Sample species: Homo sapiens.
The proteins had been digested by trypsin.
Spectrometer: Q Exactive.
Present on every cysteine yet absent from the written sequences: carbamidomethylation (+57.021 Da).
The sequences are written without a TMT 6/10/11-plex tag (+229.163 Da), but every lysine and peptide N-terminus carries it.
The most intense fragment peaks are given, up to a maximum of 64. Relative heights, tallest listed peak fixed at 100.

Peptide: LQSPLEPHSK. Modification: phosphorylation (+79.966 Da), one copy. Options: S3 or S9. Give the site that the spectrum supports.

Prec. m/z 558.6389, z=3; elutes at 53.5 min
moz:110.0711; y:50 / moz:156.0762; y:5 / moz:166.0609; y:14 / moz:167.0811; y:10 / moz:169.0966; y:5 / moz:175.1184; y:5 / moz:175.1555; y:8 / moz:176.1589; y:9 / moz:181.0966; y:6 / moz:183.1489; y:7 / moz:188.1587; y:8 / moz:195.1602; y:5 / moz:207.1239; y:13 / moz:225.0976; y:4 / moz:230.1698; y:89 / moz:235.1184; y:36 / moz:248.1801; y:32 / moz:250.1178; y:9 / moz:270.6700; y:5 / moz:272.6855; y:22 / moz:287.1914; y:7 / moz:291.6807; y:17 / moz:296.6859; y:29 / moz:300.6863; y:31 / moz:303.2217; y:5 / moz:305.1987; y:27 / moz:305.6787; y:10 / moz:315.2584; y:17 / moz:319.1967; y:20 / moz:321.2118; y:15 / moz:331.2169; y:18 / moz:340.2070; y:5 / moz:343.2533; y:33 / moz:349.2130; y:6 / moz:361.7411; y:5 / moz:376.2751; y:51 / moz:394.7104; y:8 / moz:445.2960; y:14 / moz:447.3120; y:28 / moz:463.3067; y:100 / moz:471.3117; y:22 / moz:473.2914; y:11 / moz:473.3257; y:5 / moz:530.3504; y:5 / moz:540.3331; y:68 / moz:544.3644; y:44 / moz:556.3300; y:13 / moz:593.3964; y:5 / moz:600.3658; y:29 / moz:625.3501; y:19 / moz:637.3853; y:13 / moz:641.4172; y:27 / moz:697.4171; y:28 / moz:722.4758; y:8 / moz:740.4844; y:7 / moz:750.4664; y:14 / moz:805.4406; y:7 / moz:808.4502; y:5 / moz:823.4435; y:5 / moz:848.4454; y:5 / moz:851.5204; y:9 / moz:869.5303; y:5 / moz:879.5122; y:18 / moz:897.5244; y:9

With the modification on S3 there is a fit to y3++ at 300.6863, y2 at 463.3067 and y3 at 600.3658; with it on S9 there is not. The location is S3: LQS(+79.97)PLEPHSK.

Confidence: 0.99
Labelled peaks:
| m/z | ion |
|---|---|
| 463.3067 | y2 |
| 230.1698 | whole tag |
| 540.3331 | b3-H3PO4 |
| 376.2751 | y1 |
| 110.0711 | imm(H) |
| 235.1184 | int(PH) |
| 343.2533 | b1 |
| 300.6863 | y3++ |
| 600.3658 | y3 |
| 697.4171 | y4 |
| 471.3117 | b2 |
| 879.5122 | b6-H3PO4 |
| 291.6807 | y3-H2O++ |
| 315.2584 | a1 |
| 750.4664 | b5-H3PO4 |
| 445.2960 | y2-H2O |
| 637.3853 | b4-H3PO4 |
| 207.1239 | int(PH-CO) |
| 349.2130 | y4++ |
| 848.4454 | b5 |
| 340.2070 | y4-H2O++ |
| 808.4502 | y5-H2O |
| 225.0976 | int(HS) |